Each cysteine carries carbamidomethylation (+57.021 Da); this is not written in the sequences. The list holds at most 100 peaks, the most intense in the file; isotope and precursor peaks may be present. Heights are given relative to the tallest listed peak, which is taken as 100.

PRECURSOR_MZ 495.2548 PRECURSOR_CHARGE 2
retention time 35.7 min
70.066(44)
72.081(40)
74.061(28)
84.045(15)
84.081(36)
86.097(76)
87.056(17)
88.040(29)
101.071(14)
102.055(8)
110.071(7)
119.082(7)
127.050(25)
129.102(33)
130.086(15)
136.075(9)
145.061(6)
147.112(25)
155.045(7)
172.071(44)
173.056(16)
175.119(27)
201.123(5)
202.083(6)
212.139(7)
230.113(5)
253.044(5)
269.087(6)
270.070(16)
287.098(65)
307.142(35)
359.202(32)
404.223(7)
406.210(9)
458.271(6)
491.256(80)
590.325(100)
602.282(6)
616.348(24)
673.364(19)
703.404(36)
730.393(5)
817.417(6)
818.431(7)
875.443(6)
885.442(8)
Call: NGDIVSSAAR
Match confidence: 0.99
PTMs: none
Precursor error: +1.3 ppm
Order taken from the database: S7-A9
Identified fragments:
- y6, 590.325
- y5, 491.256
- immonium L/I, 86.097
- b3, 287.098
- b2, 172.071
- immonium V, 72.081
- y7, 703.404
- immonium D, 88.040
- y1, 175.119
- a1, 87.056
- b3-NH3, 270.070
- b2-NH3, 155.045
- y8, 818.431
- y4, 404.223
- b3-H2O, 269.087
- y9, 875.443
- internal SAA, 230.113
Apparently also in the isolation window: GDSGGPLVCK (2+), giving y1 147.112, b2 173.056, y2 307.142, y3 406.210, y5 616.348, y6 673.364, y7 730.393, y8 817.417

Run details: Protease for the digest: trypsin. Acquired on Q Exactive Plus.